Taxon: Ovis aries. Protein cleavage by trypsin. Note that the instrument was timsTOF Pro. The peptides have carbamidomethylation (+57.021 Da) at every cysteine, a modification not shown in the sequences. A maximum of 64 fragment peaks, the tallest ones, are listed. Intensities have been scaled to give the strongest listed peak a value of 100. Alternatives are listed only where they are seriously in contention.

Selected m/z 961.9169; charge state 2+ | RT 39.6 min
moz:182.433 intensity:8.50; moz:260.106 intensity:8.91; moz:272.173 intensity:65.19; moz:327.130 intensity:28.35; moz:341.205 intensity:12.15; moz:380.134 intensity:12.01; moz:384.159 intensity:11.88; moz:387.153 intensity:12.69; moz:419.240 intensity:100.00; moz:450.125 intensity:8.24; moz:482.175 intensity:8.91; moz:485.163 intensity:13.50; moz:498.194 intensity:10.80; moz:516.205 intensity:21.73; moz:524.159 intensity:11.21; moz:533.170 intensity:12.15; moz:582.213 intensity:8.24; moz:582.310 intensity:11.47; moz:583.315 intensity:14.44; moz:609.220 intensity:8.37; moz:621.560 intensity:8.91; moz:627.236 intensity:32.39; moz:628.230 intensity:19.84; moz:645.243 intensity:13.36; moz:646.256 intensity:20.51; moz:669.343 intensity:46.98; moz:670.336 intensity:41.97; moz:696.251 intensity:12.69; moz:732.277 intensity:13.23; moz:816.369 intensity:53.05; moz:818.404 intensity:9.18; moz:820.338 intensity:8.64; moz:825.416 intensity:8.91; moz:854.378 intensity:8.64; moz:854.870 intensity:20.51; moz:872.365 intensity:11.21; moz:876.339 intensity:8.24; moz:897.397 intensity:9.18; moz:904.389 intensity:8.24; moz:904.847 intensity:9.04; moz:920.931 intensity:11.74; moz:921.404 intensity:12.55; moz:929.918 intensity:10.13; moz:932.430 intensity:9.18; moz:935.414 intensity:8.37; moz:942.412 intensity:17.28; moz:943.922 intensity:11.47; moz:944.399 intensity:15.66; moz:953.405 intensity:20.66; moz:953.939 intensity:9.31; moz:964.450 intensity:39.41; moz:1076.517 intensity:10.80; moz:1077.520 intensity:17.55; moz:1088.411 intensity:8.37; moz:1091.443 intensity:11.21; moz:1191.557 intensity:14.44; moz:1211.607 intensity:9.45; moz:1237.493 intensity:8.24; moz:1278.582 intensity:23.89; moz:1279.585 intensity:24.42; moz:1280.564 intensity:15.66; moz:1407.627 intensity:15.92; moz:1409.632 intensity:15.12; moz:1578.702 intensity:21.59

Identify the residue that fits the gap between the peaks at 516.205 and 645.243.
The spacing of 129.038 matches glutamate (E), whose residue mass is 129.043.

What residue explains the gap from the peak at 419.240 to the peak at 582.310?
Taking the difference yields 163.070, in agreement with tyrosine (Y), residue mass 163.063.

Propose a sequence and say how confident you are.
ESQGNESDLFM[+15.9949]SYFPR, 0.99

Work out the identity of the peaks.
- y3, 419.240
- y2, 272.173
- y6, 816.369
- y5, 669.343
- b6-18, 627.236
- b3-18, 327.130
- y10 isotope, 1279.585
- y10, 1278.582
- b5, 516.205
- y13, 1578.702
- precursor-17^2, 953.405
- b6-17, 628.230
- y11, 1407.627
- y9, 1191.557
- b6, 645.243
- b7, 732.277
- y4, 582.310
- b5-18, 498.194
- y8, 1076.517
- precursor-64^2, 929.918
- y15^2, 897.397

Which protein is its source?
Capping actin protein, gelsolin like (CAPG, A0AC11ECV7), residues 142 to 157; it is shared, with other genes numbering 1.